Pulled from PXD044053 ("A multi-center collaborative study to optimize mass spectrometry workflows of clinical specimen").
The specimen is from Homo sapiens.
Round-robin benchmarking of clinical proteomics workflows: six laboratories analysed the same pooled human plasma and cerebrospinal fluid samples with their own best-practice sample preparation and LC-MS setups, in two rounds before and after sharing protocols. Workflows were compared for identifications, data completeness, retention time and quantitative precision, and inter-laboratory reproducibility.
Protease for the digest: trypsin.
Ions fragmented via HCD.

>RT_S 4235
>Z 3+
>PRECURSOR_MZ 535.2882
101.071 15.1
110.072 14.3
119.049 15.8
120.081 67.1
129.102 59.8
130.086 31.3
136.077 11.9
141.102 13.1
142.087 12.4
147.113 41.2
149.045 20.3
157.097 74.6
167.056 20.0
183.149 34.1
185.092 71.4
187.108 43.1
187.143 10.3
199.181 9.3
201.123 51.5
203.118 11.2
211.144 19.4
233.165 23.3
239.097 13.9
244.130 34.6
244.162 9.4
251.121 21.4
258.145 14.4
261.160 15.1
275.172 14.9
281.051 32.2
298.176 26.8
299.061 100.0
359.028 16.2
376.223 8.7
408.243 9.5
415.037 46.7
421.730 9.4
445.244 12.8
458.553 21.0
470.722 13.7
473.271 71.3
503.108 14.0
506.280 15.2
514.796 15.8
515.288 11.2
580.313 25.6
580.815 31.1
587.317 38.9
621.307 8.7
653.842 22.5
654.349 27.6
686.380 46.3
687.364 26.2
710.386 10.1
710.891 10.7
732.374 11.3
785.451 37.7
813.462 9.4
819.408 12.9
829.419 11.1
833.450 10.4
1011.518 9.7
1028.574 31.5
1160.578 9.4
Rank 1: SPLFMGK[+58.0055]VVNPTQK 0.75
Precursor neutral mass: 1602.843 Da
Matched peaks: Imm-Q at 101.07 | Imm-F at 120.08 | y1-H2O at 129.10 | y1-NH3 at 130.09 | y1 at 147.11 | a2 at 157.10 | PL-CO internal at 183.15 | b2 at 185.09 | PL internal at 211.14 | LF-CO internal at 233.17 | GK[+58.0055] internal at 244.13 | y2-NH3 at 258.15 | LF internal at 261.16 | y2 at 275.17 | b3 at 298.18 | y3 at 376.22 | b4 at 445.24 | y4 at 473.27 | y9-NH3^2 at 506.28 | y9^2 at 514.80 | y10^2 at 580.31 | y10^2 13C at 580.82 | y5 at 587.32 | y11^2 at 653.84 | y11^2 13C at 654.35 | y6 at 686.38 | y12^2 at 710.39 | y12^2 13C at 710.89 | PLFMGK[+58.0055] internal at 732.37 | y7 at 785.45 | b7 at 819.41 | y9 at 1028.57